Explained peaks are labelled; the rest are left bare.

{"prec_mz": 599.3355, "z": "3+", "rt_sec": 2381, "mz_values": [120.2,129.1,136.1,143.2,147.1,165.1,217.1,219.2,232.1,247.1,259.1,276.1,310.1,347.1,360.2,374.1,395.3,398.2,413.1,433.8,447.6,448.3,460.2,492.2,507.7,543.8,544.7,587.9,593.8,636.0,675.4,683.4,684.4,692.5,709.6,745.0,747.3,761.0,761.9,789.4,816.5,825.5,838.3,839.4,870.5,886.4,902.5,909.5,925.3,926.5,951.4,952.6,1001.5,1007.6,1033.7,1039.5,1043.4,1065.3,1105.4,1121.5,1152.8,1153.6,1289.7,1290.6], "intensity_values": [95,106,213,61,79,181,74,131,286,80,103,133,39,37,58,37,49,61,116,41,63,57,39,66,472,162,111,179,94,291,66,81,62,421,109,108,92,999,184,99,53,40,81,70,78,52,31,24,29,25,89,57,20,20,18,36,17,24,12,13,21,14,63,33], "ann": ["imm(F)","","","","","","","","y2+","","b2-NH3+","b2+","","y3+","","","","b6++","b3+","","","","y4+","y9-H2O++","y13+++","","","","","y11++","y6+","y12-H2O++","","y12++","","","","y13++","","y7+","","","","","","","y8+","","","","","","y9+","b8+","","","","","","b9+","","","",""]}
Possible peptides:
1. FQHILRVLNTNIDGR (prob. 0.99)
Modifications: none
Chemical formula: C79H130N26O22
Bonds covered: 10 of 14
Order not shown by the fragments: F1-Q2, L5-R6, T10-N11, G14-R15

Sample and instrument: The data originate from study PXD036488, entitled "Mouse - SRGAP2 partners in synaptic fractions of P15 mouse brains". The sample was obtained from Mus musculus. Experimental condition: strain: Swiss; material: brain synaptic membrane fraction; time: postnatal day 15; extract: co-immunoprecipitation, on-bead tryptic digest. Digestion of the proteins employed trypsin. Precursors were fragmented using HCD; instrument: Orbitrap Fusion. Low-resolution MS/MS; allow 0.5 m/z on fragment masses.